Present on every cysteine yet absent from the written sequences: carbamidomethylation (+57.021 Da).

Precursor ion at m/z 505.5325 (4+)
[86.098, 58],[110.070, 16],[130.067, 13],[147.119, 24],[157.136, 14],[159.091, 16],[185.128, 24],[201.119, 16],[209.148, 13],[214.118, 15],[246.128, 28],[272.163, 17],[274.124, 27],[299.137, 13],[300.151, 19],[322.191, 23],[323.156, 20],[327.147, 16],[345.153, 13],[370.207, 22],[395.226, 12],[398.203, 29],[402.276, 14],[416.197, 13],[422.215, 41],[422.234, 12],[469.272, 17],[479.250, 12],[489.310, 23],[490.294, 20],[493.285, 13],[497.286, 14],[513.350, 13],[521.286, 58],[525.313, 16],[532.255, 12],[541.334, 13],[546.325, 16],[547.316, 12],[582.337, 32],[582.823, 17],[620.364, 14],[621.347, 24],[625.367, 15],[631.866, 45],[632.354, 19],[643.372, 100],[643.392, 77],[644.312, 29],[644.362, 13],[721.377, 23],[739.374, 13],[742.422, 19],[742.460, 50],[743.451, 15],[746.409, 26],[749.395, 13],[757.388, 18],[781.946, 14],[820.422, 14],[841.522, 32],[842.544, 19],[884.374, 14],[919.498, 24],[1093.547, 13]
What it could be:
  IASWADLVNAHVVPGSGVVK (99%)
Theoretical neutral mass: 2018.0949 Da | Precursor error: +3.0 ppm | Share of listed intensity explained: 48% | Backbone bonds with an ion: 13 of 19 | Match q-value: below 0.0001 | Precursor neutral mass: 2018.101 Da | Order not shown by the fragments: I1-A2, A5-D6, A10-H11, G17-K20
Peaks accounted for:
643.372 y7+
86.098 imm L/I
521.286 y16+++
742.460 y8+
631.866 y13++
422.215 internal VNAH
841.522 y9+
582.337 y12++
644.312 b6+
185.128 b2+
489.310 y5+
322.191 y7++
757.388 b7+
272.163 b3+
525.313 y11++
546.325 y6+
159.091 imm W
110.070 imm H
625.367 y7-H2O+
157.136 a2+
402.276 y4+
299.137 internal PGSG
416.197 internal ASWA
739.374 b7-H2O+

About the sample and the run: Sampled organism(s): Homo sapiens. Sample details: material: induced pluripotent stem cells; strain: 32R1-P32. Proteolysis was carried out with trypsin. The measurements were made on TripleTOF 5600.